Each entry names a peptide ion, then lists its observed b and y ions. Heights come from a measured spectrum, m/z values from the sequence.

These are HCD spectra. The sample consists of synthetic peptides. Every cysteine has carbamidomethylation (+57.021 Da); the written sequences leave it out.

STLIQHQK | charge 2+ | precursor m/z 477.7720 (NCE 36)
(147.113 21) "y1"
(189.087 63) "b2"
(275.171 34) "y2"
(302.171 15) "b3"
(327.190 8) "y5++"
(383.732 14) "y6++"
(412.230 100) "y3"
(540.289 38) "y4"
(653.373 82) "y5"
(766.457 54) "y6"

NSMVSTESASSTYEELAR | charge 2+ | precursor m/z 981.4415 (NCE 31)
(175.119 15) "y1"
(202.082 36) "b2"
(246.156 8) "y2"
(333.123 100) "b3"
(359.240 13) "y3"
(432.191 17) "b4"
(488.283 13) "y4"
(519.223 4) "b5"
(617.325 9) "y5"
(780.389 11) "y6"
(881.436 12) "y7"
(968.468 23) "y8"
(1055.500 49) "y9"
(1126.537 31) "y10"
(1213.570 66) "y11"
(1342.612 31) "y12"
(1443.660 30) "y13"
(1530.692 84) "y14"
(1629.760 20) "y15"
(1760.801 3) "y16"

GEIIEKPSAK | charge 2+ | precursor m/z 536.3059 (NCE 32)
(147.113 12) "y1"
(187.071 57) "b2"
(218.150 6) "y2"
(300.155 58) "b3"
(305.182 3) "y3"
(330.190 2) "y6++"
(386.732 25) "y7++"
(402.235 70) "y4"
(413.239 6) "b4"
(443.274 60) "y8++"
(507.795 4) "y9++"
(530.330 40) "y5"
(542.282 3) "b5"
(659.372 88) "y6"
(772.456 100) "y7"
(885.540 29) "y8"
(925.499 3) "b9"

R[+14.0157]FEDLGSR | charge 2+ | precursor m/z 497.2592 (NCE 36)
(175.119 35) "y1"
(262.151 3) "y2"
(318.192 2) "b2"
(319.172 6) "y3"
(432.257 100) "y4"
(447.235 13) "b3"
(547.283 12) "y5"
(562.262 99) "b4"
(675.346 9) "b5"
(676.326 18) "y6"
(732.367 20) "b6"
(819.400 8) "b7"
(823.394 25) "y7"